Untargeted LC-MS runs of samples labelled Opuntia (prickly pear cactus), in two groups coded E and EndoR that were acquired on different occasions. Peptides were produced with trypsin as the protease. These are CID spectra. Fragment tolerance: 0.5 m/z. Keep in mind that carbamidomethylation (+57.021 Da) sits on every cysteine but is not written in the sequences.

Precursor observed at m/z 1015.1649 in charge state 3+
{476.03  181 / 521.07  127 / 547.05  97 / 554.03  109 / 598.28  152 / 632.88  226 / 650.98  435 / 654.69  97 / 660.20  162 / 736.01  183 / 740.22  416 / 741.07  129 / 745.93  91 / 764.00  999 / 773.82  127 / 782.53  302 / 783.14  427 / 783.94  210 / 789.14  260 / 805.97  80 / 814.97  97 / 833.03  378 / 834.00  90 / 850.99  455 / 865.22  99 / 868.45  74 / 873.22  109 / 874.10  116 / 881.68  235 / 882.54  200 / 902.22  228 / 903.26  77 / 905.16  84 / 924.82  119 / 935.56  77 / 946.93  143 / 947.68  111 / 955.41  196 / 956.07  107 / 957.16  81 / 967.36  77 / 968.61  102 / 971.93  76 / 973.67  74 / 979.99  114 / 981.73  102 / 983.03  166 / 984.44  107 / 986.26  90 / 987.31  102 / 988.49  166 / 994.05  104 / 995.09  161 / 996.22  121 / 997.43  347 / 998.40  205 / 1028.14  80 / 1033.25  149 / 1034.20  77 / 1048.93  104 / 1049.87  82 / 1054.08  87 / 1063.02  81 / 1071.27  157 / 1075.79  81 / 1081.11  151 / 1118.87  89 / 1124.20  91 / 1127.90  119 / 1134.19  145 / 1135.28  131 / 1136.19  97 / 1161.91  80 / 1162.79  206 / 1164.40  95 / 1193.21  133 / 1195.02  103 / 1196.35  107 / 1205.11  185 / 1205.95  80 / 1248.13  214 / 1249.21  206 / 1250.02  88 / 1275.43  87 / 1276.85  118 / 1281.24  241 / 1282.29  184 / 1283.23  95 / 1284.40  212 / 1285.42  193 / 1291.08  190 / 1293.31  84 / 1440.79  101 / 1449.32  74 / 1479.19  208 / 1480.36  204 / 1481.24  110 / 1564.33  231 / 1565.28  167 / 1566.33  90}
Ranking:
  LM(ox)EGEHTGPINIGNPGEFTMLELAETVK | 0.99
Chemical formula: C132H211N33O45S2; Calculated mass: 3042.4678 Da; Error: +1.7 ppm; Share of listed intensity explained: 32%; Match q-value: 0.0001; Residues the ladder does not order: L1-I10, G13-N14, P15-E17, E25-K28
Peaks accounted for: y4 at 476.03 | y5 at 547.05 | b12++ at 654.69 | y6 at 660.20 | b14++ at 740.22 | y14++ at 783.14 | y7 at 789.14 | y16++ at 868.45 | b17++ at 881.68 | y8 at 902.22 | y8 isotope at 903.26 | y17++ at 924.82 | b18++ at 955.41 | y18++ at 981.73 | y9 at 1033.25 | y9 isotope at 1034.20 | b20++ at 1071.27 | b10 at 1081.11 | b21++ at 1127.90 | y10 at 1134.19 | y10 isotope at 1135.28 | y11 at 1281.24 | y11 isotope at 1282.29 | b24++ at 1284.40 | b14 at 1479.19 | b14 isotope at 1480.36 | y14 at 1564.33 | y14 isotope at 1565.28